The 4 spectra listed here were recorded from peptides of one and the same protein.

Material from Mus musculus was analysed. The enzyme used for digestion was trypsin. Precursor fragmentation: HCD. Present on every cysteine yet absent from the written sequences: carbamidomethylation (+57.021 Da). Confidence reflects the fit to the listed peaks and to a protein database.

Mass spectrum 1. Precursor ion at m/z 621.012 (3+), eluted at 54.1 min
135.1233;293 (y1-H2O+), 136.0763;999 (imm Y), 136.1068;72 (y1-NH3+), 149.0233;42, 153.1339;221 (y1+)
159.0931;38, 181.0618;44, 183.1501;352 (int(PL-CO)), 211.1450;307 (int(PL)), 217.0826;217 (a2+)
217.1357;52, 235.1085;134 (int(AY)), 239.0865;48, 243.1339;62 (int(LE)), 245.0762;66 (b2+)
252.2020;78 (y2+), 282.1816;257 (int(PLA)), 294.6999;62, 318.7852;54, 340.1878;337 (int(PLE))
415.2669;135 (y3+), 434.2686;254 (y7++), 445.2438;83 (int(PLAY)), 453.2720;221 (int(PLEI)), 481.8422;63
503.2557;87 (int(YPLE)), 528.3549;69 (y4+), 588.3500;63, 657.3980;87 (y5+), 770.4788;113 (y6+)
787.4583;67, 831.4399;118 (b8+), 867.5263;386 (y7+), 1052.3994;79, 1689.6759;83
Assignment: DENGK[Label:13C(6)]PLAYPLEIYVK[Label:13C(6)] (99%)

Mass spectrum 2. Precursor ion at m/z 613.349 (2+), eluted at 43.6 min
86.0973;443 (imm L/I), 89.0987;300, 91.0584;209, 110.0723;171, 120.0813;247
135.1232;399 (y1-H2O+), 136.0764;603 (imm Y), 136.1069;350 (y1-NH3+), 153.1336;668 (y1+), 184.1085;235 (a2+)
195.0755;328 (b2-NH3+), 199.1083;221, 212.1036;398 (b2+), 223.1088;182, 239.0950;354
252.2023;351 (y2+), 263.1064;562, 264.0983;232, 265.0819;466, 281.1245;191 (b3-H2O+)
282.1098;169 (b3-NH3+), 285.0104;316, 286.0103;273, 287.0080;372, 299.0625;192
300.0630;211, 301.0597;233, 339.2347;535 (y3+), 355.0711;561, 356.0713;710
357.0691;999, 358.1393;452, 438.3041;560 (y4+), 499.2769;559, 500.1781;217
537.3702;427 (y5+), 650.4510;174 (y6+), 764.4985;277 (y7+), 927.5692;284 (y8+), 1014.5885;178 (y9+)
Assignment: NPSYNLVVSVK[Label:13C(6)] (99%)

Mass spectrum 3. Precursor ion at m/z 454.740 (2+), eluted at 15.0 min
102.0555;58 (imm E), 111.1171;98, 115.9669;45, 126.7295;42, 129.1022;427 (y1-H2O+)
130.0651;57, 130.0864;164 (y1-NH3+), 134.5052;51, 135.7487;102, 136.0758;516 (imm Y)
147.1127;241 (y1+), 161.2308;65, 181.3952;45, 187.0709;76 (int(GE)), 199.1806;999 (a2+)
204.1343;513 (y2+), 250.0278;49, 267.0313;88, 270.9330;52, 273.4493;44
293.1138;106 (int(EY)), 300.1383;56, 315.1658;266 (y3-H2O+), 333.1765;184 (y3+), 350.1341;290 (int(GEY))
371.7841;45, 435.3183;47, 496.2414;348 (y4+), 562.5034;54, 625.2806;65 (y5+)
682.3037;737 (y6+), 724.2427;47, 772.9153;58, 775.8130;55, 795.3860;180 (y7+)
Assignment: LIGEYEGK (99%)

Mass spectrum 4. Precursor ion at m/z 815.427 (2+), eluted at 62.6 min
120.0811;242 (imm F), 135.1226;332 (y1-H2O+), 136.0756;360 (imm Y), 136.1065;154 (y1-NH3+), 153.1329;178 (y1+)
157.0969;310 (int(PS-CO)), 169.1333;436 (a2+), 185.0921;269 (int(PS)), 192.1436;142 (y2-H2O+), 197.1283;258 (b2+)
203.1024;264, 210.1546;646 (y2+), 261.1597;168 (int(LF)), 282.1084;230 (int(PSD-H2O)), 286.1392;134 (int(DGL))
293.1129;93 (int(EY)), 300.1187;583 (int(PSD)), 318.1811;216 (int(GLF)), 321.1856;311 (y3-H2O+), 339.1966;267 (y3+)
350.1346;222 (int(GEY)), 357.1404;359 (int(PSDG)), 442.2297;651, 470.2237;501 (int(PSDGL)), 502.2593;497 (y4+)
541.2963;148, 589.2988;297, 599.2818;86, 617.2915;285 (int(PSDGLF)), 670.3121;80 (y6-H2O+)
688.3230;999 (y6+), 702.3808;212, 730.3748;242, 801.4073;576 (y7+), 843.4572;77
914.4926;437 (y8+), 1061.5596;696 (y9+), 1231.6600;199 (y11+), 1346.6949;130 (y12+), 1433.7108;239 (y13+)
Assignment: VPSDGLFLIGEYEGK[Label:13C(6)] (99%)

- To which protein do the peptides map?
  Cadherin-17 (Cdh17, Q9R100).

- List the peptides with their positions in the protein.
  NPSYNLVVSVK (203-213), DENGKPLAYPLEIYVK (313-328), VPSDGLFLIGEYEGK (387-401), LIGEYEGK (394-401).

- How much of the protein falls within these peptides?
  Out of 827 residues, 42; that is 5%.